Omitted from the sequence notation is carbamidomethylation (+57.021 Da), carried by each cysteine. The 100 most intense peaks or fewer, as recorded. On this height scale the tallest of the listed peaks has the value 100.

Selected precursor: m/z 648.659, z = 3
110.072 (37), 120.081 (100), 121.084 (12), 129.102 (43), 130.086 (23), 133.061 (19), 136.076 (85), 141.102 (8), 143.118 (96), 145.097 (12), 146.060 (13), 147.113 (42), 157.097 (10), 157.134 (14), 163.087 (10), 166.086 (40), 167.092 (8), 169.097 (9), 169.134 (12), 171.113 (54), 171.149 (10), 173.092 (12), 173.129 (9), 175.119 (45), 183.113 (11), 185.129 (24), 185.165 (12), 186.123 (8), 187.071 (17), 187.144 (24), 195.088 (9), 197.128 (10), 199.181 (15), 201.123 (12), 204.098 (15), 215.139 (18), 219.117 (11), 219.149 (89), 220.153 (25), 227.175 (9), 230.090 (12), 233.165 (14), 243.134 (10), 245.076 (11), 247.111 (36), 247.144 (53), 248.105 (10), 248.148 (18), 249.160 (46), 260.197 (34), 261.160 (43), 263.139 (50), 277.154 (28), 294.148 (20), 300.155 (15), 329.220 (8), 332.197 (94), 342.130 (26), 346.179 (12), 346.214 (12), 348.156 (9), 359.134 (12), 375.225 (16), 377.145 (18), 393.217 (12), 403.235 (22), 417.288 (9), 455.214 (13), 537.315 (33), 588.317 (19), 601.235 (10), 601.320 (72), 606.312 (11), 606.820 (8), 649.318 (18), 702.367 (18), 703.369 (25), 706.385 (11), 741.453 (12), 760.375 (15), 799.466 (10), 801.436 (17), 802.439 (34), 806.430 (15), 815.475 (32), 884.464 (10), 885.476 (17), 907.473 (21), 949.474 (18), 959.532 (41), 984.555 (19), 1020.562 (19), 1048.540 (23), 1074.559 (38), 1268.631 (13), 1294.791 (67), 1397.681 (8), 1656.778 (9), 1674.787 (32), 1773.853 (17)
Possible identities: {"AVVGGYEGHDGSPLW[Dioxidation]VIR": "85%"}
Mods: dioxidation on W15 | Bonds covered: 10 of 17 | Protein's organism: Spodoptera frugiperda | Measured neutral mass: 1942.955 Da | Stretches of unproven order: A1-V2, G4-Y6, G11-S12, P13-V16
Fragment assignments:
m/z 110.072: imm(H)
m/z 136.076: imm(Y)
m/z 143.118: a2
m/z 171.113: b2
m/z 175.119: y1
m/z 588.317: y4-NH3
m/z 606.312: y10++
m/z 606.820: y10++ iso1
m/z 815.475: y6
m/z 885.476: y7-NH3
m/z 959.532: y8
m/z 1074.559: y9
m/z 1268.631: y11
m/z 1397.681: y12
m/z 1656.778: b16
m/z 1674.787: y15
m/z 1773.853: y16

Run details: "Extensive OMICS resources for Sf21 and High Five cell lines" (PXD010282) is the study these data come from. The study covers Spodoptera frugiperda and Trichoplusia ni. Digested with trypsin. Fragment peaks have been charge-reduced to 1+ wherever their charge could be determined.